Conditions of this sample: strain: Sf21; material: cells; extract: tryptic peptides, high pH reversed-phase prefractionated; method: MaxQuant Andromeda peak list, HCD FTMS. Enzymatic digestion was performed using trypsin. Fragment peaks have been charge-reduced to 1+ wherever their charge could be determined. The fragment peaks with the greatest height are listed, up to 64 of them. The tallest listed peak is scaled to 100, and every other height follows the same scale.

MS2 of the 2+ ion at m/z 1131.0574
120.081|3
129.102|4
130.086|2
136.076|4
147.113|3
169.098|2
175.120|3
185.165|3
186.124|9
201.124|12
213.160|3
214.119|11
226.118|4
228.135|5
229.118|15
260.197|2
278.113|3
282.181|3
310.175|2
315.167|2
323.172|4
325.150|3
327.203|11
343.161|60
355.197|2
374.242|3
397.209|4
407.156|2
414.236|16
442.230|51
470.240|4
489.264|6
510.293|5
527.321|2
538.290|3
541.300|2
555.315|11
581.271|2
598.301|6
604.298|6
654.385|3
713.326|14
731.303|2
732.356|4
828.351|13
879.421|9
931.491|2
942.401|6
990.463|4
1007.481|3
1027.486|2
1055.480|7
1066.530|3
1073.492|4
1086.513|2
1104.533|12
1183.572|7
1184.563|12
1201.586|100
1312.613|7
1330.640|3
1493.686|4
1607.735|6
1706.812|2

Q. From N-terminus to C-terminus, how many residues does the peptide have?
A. 19 residues in total.

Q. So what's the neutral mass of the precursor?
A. Neutral mass: 2260.100 Da; formula: (m/z − 1.00728) × 2.

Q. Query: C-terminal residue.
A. Lysine, K.

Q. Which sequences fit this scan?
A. DLNVIVNYEPPQFQDDNLK [99%]

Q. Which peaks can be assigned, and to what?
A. 147.113 is y1 | 260.197 is y2 | 374.242 is y3 | 489.264 is y4 | 604.298 is y5 | 732.356 is y6 | 879.421 is y7 | 1007.481 is y8 | 1104.533 is y9 | 1201.586 is y10 | 1330.640 is y11 | 1493.686 is y12 | 1607.735 is y13 | 1706.812 is y14 | 229.118 is b2 | 343.161 is b3 | 442.230 is b4 | 555.315 is b5 | 654.385 is b6 | 931.491 is b8 | 129.102 is y1-H2O | 130.086 is y1-NH3 | 990.463 is y8-NH3 | 1086.513 is y9-H2O | 1183.572 is y10-H2O | 1184.563 is y10-NH3 | 1312.613 is y11-H2O | 325.150 is b3-H2O | 538.290 is b5-NH3 | 201.124 is a2 | 315.167 is a3 | 414.236 is a4 | 527.321 is a5 | 185.165 is internal VI-CO | 186.124 is internal NV-CO | 213.160 is internal VI | 214.119 is internal NV | 226.118 is internal PQ | 228.135 is internal LN | 278.113 is internal NY | 323.172 is internal PPQ | 327.203 is internal LNV | 407.156 is internal NYE | 470.240 is internal PPQF | 598.301 is internal PPQFQ | 713.326 is internal PPQFQD | 731.303 is internal PQFQDD | 120.081 is imm. F | 136.076 is imm. Y

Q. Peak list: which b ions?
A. b2, b3, b4, b5, b6 and b8.

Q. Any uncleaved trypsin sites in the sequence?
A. No missed cleavages.